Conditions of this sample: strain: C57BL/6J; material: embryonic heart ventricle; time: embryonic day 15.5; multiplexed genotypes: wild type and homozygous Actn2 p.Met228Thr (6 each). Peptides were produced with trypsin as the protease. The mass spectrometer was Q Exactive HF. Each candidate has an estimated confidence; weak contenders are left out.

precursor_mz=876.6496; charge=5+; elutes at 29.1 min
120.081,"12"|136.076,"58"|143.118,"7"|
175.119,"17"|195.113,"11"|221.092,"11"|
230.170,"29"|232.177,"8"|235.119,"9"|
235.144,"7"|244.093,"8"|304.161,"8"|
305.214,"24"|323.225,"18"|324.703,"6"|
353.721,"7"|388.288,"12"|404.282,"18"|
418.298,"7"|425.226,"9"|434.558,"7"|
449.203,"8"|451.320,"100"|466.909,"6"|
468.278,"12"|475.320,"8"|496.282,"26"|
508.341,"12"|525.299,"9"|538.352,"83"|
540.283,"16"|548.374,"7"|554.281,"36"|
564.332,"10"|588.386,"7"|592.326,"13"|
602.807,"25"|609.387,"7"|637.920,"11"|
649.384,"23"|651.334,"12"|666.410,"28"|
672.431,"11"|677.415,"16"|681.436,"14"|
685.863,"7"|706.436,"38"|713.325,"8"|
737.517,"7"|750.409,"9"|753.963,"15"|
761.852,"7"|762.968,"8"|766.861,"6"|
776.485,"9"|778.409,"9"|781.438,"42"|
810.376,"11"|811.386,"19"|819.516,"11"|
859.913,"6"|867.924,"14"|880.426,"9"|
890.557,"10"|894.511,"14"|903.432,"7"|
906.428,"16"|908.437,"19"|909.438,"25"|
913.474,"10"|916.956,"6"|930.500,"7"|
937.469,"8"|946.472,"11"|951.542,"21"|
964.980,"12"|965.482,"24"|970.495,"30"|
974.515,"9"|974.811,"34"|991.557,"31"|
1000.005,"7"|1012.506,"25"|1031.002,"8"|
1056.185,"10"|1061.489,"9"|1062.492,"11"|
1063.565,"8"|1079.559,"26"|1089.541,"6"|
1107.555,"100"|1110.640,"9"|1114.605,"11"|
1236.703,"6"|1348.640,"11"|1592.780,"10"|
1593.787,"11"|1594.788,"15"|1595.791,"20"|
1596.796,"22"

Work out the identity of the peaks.
immonium Y 136.08 | int PP 195.11 | int YG 221.09 | int HP 235.12 | int DQ 244.09 | cleaved tag 305.21 | y3-H2O^2 324.70 | int YGLD 449.20 | y1 451.32 | b1 468.28 | b2 525.30 | y2 538.35 | b7^2 554.28 | b8^2 602.81 | y3-NH3 649.38 | b9^2 651.33 | y3 666.41 | b4 750.41 | y4 781.44 | b22^3 880.43 | b23^3 909.44 | b5 913.47 | y6 951.54 | b6 970.50 | b25^3 974.81 | b16^2 1000.01 | b26^3 1012.51 | b27^3 1056.19 | a7 1079.56 | b7-H2O 1089.54 | b7 1107.56 | y7 1114.61

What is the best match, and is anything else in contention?
[TMTpro]-YGPQYGHPPPPPPPPDYGPHADSPVLMVYGLDQSK[TMTpro]
Confidence: high, 99%

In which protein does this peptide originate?
Heterogeneous nuclear ribonucleoprotein L (Hnrnpl, Q8R081), residues 356 to 390.

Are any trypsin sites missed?
Count: 0.

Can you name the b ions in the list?
b1, b2, b4, b5, b6, b7, b8, b9, b16, b22, b23, b25, b26 and b27.

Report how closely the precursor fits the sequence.
The calculated m/z is 876.6476, so the error is +2.2 ppm.